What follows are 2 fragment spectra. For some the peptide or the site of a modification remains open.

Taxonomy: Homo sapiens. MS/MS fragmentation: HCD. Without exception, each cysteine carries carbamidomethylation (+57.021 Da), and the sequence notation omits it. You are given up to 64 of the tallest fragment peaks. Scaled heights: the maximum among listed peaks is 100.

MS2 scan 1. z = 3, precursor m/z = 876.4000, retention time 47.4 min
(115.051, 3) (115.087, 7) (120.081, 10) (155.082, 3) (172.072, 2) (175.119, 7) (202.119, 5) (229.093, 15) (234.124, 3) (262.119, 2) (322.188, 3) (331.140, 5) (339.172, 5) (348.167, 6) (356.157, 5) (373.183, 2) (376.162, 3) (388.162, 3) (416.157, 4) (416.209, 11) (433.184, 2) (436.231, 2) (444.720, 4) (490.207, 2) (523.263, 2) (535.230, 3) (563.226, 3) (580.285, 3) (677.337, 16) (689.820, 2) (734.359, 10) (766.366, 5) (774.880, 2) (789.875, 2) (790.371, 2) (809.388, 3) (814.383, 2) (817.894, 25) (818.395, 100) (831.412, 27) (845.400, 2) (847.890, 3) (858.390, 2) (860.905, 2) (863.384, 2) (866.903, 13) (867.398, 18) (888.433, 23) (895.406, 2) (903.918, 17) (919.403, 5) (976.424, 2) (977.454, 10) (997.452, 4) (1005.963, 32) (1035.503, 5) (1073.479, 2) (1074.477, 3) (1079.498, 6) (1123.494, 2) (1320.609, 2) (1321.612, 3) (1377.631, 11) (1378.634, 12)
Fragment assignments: y1 +R at 175.119 | y2 +F at 322.188 | y3 +N at 436.231 | y4 +S at 523.263 | y5 +G at 580.285 | y6 +P at 677.337 | y6++ at 339.172 | y7 +G at 734.359 | y8 +P at 831.412 | y8++ at 416.209 | y9 +G at 888.433 | y9++ at 444.720 | y10 +F at 1035.503 | y14 at 1320.609 | y15 +G at 1377.631 | y8-NH3 at 814.383 | int(GGG) at 172.072 | int(GGN) at 229.093 | int(GFG) at 262.119 | int(PGSN) at 356.157 | int(GGNF) at 376.162 | immonium F at 120.081 | y14 isotope at 1321.612 | y15 isotope at 1378.634
Leading candidate: (+42.01)-GRGGNFGFGDSRGGGGNFGPGPGSNFR, strong

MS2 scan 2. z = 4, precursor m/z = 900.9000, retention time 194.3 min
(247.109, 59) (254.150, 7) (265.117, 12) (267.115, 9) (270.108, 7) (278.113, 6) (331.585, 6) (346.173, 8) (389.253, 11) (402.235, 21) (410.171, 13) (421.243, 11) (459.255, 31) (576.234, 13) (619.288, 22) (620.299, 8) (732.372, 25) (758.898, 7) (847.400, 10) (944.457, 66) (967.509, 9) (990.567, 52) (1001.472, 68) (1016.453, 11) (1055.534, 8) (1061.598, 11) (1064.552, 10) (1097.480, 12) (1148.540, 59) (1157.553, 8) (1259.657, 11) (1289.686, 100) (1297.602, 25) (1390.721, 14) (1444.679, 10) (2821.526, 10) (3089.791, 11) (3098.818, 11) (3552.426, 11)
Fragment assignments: y4 at 402.235 | y5 +G at 459.255 | y6 +C at 619.288 | y7 +I at 732.372 | y8 +D at 847.400 | y9 +P at 944.457 | y10 +G at 1001.472 | y11 +F at 1148.540 | b3 +KLF at 389.253 | int(GPD) at 270.108 | int(YN) at 278.113
Leading candidate: KLFPNSLDQTDMHGDSEYNIM(+15.99)FGPDICGPGTK, weak / KLFPNSLDQTDM(+15.99)HGDSEYNIMFGPDICGPGTK, weak
Positional isomers that this scan does not fully resolve.